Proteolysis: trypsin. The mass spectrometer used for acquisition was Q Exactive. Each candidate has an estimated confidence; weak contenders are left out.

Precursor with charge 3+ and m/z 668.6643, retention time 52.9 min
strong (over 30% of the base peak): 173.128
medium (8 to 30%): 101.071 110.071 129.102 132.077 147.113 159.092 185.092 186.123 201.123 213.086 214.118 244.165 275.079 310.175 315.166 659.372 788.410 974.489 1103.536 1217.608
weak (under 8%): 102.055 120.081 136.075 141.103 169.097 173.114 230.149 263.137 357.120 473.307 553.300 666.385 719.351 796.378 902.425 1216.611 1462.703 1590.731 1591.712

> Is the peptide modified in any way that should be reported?
No, none.

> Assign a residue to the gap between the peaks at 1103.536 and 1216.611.
The gap equals 113.075 and corresponds to leucine or isoleucine (L/I), which has a residue mass of 113.084.

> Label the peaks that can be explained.
y1+ +K (147.11), y2+ +P (244.17), y4+ +TK (473.31), y6+ +GE (659.37), y7+ +E (788.41), y8+ +W (974.49), y9+ +E (1103.54), y10+ +L (1216.61), y14+ (1590.73), y16++ +NV (902.43), b2+ +TV (201.12), b3+ +N (315.17), y1-H2O+ (129.10), a2+ (173.13), int. VN-CO (186.12), int. VN (214.12), int. TK (230.15), imm. E (102.06), imm. W (159.09), y10+ iso1 (1217.61)

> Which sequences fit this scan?
1) TVNVEGGMLEWEGETKPK | 0.99

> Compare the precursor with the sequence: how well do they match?
The calculated value is m/z 668.6629, and the resulting error is +2.0 ppm.

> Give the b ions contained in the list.
b2 and b3.

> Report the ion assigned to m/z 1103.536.
The ion y9+ gives the peak at m/z 1103.536; it corresponds to the last 9 residues (EWEGETKPK), charge 1+.